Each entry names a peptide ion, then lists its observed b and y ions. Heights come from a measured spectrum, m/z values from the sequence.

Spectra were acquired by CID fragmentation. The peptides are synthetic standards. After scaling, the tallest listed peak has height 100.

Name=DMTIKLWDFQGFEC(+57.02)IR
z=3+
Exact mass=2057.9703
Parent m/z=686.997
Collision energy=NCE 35
mass/charge	INTENSITY	Annotation
247.075	6	b2
288.203	5	y2
289.142	2	y4(2+)
295.154	1	b5(2+)
348.122	6	b3
362.676	2	y5(2+)
391.187	11	y6(2+)
448.234	17	y3
455.216	20	y7(2+)
461.206	8	b4
502.250	4	b8(2+)
528.750	14	y8(2+)
575.784	27	b9(2+)
577.276	41	y4
586.264	18	y9(2+)
589.301	5	b5
639.813	50	b10(2+)
668.324	37	b11(2+)
679.303	26	y10(2+)
702.385	9	b6
724.345	23	y5
741.858	16	b12(2+)
781.366	100	y6
799.893	10	y12(2+)
806.379	6	b13(2+)
856.435	18	y13(2+)
886.395	10	b14(2+)
888.465	16	b7
906.959	69	y14(2+)
909.425	30	y7
942.937	19	b15(2+)
972.479	2	y15(2+)
1003.492	16	b8
1056.493	3	y8
1150.560	14	b9
1171.520	3	y9
1278.619	2	b10
1335.640	2	b11
1482.709	1	b12

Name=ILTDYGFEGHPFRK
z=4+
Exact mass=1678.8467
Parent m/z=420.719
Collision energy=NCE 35
mass/charge	INTENSITY	Annotation
147.113	2	y1
152.111	1	y2(2+)
183.117	2	y4(3+)
227.175	7	b2
274.171	5	y4(2+)
290.824	4	y7(3+)
328.223	2	b3
339.847	67	y8(3+)
358.854	43	y9(3+)
371.211	26	y6(2+)
413.209	11	y10(3+)
435.733	78	y7(2+)
443.250	31	b4
450.282	1	y3
451.551	3	y11(3+)
485.233	35	y12(3+)
509.267	100	y8(2+)
522.928	9	y13(3+)
537.778	72	y9(2+)
547.335	2	y4
567.267	3	b10(2+)
606.313	17	b5
619.309	5	y10(2+)
663.335	33	b6
676.823	1	y11(2+)
684.394	1	y5
689.327	1	b12(2+)
727.347	2	y12(2+)
741.415	1	y6
783.889	1	y13(2+)
810.403	2	b7

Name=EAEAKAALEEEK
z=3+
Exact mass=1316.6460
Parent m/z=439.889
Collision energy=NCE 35
mass/charge	INTENSITY	Annotation
147.113	3	y1
201.087	4	b2
203.103	1	y3(2+)
265.134	1	b5(2+)
267.624	12	y4(2+)
276.155	4	y2
324.166	68	y5(2+)
330.130	1	b3
336.172	1	b7(2+)
359.685	12	y6(2+)
392.714	2	b8(2+)
395.203	15	y7(2+)
401.167	1	b4
405.198	25	y3
457.235	1	b9(2+)
459.251	52	y8(2+)
494.769	39	y9(2+)
521.756	5	b10(2+)
529.262	5	b5
534.241	100	y4
559.290	25	y10(2+)
586.278	4	b11(2+)
594.809	2	y11(2+)
647.325	68	y5
718.362	13	y6
784.420	1	b8
789.399	1	y7

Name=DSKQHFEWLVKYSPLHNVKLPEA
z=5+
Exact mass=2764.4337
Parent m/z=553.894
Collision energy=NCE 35
mass/charge	INTENSITY	Annotation
166.084	1	b3(2+)
199.431	6	b5(3+)
203.066	4	b2
219.098	3	y2
230.114	2	b4(2+)
248.454	1	b6(3+)
279.168	1	y5(2+)
291.468	1	b7(3+)
298.643	14	b5(2+)
303.171	2	y8(3+)
316.150	30	y3
331.161	4	b3
353.495	5	b8(3+)
372.177	10	b6(2+)
373.217	3	y10(3+)
391.189	3	b9(3+)
402.228	4	y11(3+)
424.212	9	b10(3+)
429.234	12	y4
436.698	9	b7(2+)
454.253	30	y8(2+)
456.582	10	y12(3+)
459.220	7	b4
510.795	53	y9(2+)
521.265	15	b12(3+)
529.738	45	b8(2+)
550.275	1	b13(3+)
557.329	11	y5
559.322	24	y10(2+)
569.998	8	y15(3+)
582.626	20	b14(3+)
586.280	27	b9(2+)
596.279	26	b5
602.838	39	y11(2+)
632.024	29	y16(3+)
635.814	38	b10(2+)
656.398	38	y6
666.007	100	b16(3+)
675.039	71	y17(3+)
684.370	60	y12(2+)
699.862	22	b11(2+)
704.022	24	b17(3+)
724.061	61	y18(3+)
743.347	20	b6
748.417	34	y13(2+)
770.441	41	y7
779.743	8	b19(3+)
781.394	22	b12(2+)
797.951	10	y14(2+)
812.434	9	y20(3+)
817.438	13	b20(3+)
824.910	6	b13(2+)
849.788	5	b21(3+)
854.493	10	y15(2+)
855.132	8	y21(3+)
872.390	10	b7
873.436	6	b14(2+)
884.143	2	y22(3+)
892.803	2	b22(3+)
907.500	5	y8
929.978	6	b15(2+)
947.533	2	y16(2+)
998.507	1	b16(2+)
1020.584	1	y9
1055.529	1	b17(2+)
1058.469	2	b8
1085.588	1	y18(2+)
1105.063	1	b18(2+)
1117.636	1	y10
1154.118	1	y19(2+)
1169.111	1	b19(2+)
1171.553	3	b9
1204.668	1	y11
1218.147	1	y20(2+)
1225.653	1	b20(2+)
1270.621	5	b10
1367.732	1	y12

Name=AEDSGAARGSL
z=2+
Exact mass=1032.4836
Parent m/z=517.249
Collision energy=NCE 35
mass/charge	INTENSITY	Annotation
201.087	37	b2
219.134	4	y2
252.150	1	y5(2+)
276.155	9	y3
316.114	25	b3
316.180	25	y7(2+)
359.696	1	y8(2+)
379.675	2	b8(2+)
403.146	26	b4
408.186	14	b9(2+)
417.209	13	y9(2+)
432.257	29	y4
451.702	53	b10(2+)
460.167	12	b5
481.731	5	y10(2+)
503.294	61	y5
531.205	18	b6
574.331	33	y6
602.242	12	b7
631.352	60	y7
718.384	44	y8
758.343	31	b8
815.364	18	b9
833.411	100	y9
902.396	16	b10
962.454	1	y10

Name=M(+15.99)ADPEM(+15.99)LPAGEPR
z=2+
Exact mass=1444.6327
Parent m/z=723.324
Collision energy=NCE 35
mass/charge	INTENSITY	Annotation
219.080	8	b2
272.172	24	y2
313.666	1	y6(2+)
334.107	20	b3
370.208	1	y7(2+)
401.214	3	y3
431.159	1	b4
458.236	11	y4
508.247	1	y9(2+)
529.273	3	y5
556.774	37	y10(2+)
560.202	6	b5
614.287	21	y11(2+)
626.326	89	y6
707.237	13	b6
739.410	19	y7
820.322	65	b7
886.445	12	y8
917.374	3	b8
988.411	8	b9
1015.488	2	y9
1045.433	4	b10
1112.541	100	y10
1174.475	36	b11
1227.567	18	y11
1271.528	1	b12
1298.604	3	y12

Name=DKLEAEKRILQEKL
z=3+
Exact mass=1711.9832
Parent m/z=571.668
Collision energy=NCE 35
mass/charge	INTENSITY	Annotation
179.110	1	b3(2+)
195.123	1	y3(2+)
244.129	5	b2
259.153	1	y4(2+)
260.197	4	y2
279.150	1	b5(2+)
357.213	6	b3
372.237	1	y6(2+)
389.239	3	y3
450.287	4	y7(2+)
485.769	4	b8(2+)
514.335	53	y8(2+)
517.298	2	y4
542.311	3	b9(2+)
557.293	4	b5
578.856	1	y9(2+)
598.854	2	b10(2+)
614.375	13	y10(2+)
630.382	2	y5
662.883	6	b11(2+)
678.896	49	y11(2+)
686.336	8	b6
727.404	19	b12(2+)
735.438	100	y12(2+)
743.466	3	y6
791.452	23	b13(2+)
799.485	1	y13(2+)
814.430	1	b7
899.567	2	y7
970.532	1	b8
1027.662	1	y8
1083.616	1	b9
1156.705	1	y9
1196.700	1	b10
1324.758	1	b11
1453.801	1	b12

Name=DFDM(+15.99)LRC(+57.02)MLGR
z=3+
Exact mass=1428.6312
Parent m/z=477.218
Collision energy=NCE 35
mass/charge	INTENSITY	Annotation
173.116	1	y3(2+)
175.119	5	y1
232.140	3	y2
238.636	1	y4(2+)
263.103	10	b2
318.651	2	y5(2+)
345.224	7	y3
378.130	3	b3
396.702	12	y6(2+)
397.679	10	b6(2+)
453.244	9	y7(2+)
476.265	1	y4
477.694	1	b7(2+)
525.165	3	b4
526.762	11	y8(2+)
543.214	4	b8(2+)
584.275	100	y9(2+)
599.756	2	b9(2+)
628.267	1	b10(2+)
636.296	7	y5
638.249	3	b5
657.809	2	y10(2+)
794.350	1	b6
954.381	1	b7